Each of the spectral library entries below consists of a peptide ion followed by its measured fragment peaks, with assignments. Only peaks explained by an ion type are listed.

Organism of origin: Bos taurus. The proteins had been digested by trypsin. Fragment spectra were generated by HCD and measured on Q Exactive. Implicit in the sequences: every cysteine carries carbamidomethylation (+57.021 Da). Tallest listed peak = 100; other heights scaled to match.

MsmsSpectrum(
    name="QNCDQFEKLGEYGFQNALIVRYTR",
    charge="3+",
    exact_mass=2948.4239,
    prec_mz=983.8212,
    mz_array=[225.098, 226.082, 243.109, 276.064, 386.113, 403.139, 404.124, 439.231, 500.156, 501.141, 518.168, 578.311, 628.217, 629.202, 677.375, 719.402, 776.270, 790.461, 800.936, 801.436, 865.458, 885.456, 893.968, 903.118, 903.550, 950.510, 974.584, 978.148, 1006.042, 1014.559, 1070.081, 1070.561, 1079.080, 1088.622, 1144.109, 1152.614, 1208.134, 1274.166, 1354.178, 1420.783, 1583.832],
    intensity_array=[8, 13, 11, 5, 17, 4, 8, 7, 13, 17, 15, 4, 6, 11, 8, 11, 11, 9, 22, 24, 8, 5, 64, 3, 5, 48, 6, 100, 5, 34, 4, 5, 28, 9, 4, 27, 11, 13, 11, 5, 3],
    assignment=["b2-H2O", "b2-NH3", "b2", "internal-CD", "b3-NH3", "b3", "internal-CDQ", "y3", "b4-H2O", "b4-NH3", "b4", "y4-NH3", "b5-H2O", "b5-NH3", "y5-NH3", "y12 2+", "b6-NH3", "y6-NH3", "y13 2+", "y13 2+ iso1", "y14 2+", "y15-NH3 2+", "y15 2+", "y22 3+", "y7-NH3", "y16 2+", "y8-NH3", "precursor-NH3 3+", "y17-NH3 2+", "y17 2+", "y18-H2O 2+", "y18-NH3 2+", "y18 2+", "y9-NH3", "y19-NH3 2+", "y19 2+", "y20-NH3 2+", "y21 2+", "y22 2+", "y12-NH3", "y13-NH3"]
)
Reliability: 99%

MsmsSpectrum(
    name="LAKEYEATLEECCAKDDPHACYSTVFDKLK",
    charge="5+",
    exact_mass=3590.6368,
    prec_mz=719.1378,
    mz_array=[260.197, 265.118, 293.114, 306.156, 325.698, 367.689, 388.292, 391.197, 403.207, 424.258, 442.266, 444.726, 466.188, 503.319, 504.281, 522.598, 550.250, 605.333, 629.252, 650.388, 734.372, 749.458, 774.385, 783.394, 805.414, 815.358, 850.505, 858.383, 888.443, 889.434, 896.064, 906.451, 937.548, 1013.942, 1100.595, 1260.638, 1331.664],
    intensity_array=[11, 9, 10, 10, 7, 6, 16, 6, 7, 6, 19, 6, 9, 18, 6, 26, 8, 11, 9, 48, 20, 14, 8, 100, 19, 6, 7, 12, 14, 6, 7, 15, 12, 14, 6, 10, 17],
    assignment=["y2", "internal-EY-CO", "internal-EY", "internal-PHA", "y5 2+", "b6 2+", "y3", "internal-FDK", "b7 2+", "b4-H2O", "b4", "b8-H2O 2+", "internal-PHAC", "y4", "internal-FDKL", "y13 3+", "internal-KEYE", "b5", "internal-PHACY", "y5", "b6", "y6", "y13-H2O 2+", "y13 2+", "b7", "y20 3+", "y7", "y21 3+", "b8-H2O", "b8-NH3", "y22 3+", "b8", "y8", "b17 2+", "y9", "y10", "y11"]
)
Reliability: 99%